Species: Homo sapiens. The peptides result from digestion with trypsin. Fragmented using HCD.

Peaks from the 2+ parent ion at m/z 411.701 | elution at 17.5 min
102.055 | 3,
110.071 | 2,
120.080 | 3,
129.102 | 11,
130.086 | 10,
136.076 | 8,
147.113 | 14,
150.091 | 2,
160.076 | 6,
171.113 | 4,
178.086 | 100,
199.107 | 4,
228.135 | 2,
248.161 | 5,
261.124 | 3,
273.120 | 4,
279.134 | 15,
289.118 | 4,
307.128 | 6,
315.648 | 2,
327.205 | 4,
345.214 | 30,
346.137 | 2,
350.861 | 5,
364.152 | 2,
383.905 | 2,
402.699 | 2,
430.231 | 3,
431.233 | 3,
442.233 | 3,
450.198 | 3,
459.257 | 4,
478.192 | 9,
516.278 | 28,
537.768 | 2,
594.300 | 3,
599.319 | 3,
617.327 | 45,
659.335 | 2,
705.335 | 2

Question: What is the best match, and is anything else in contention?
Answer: [Acetyl]-YTGNPTK (confidence 0.99)

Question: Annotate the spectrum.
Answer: 129.102 is y1-H2O; 130.086 is y1-NH3; 136.076 is immonium Y; 147.113 is y1; 171.113 is internal-PT-CO; 178.086 is a1; 199.107 is internal-PT; 248.161 is y2; 273.120 is internal-TGN; 279.134 is a2; 289.118 is b2-H2O; 307.128 is b2; 327.205 is y3-H2O; 345.214 is y3; 346.137 is b3-H2O; 364.152 is b3; 402.699 is prec-H2O++; 442.233 is y4-NH3; 450.198 is a4; 459.257 is y4; 478.192 is b4; 516.278 is y5; 599.319 is y6-H2O; 617.327 is y6

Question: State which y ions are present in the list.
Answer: y1, y2, y3, y4, y5 and y6.

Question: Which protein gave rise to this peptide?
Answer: Prenylcysteine oxidase 1 (PCYOX1, Q9UHG3), residues 285 to 291.

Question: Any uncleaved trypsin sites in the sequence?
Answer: Missed cleavages: none.

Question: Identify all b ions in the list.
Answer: b2, b3 and b4.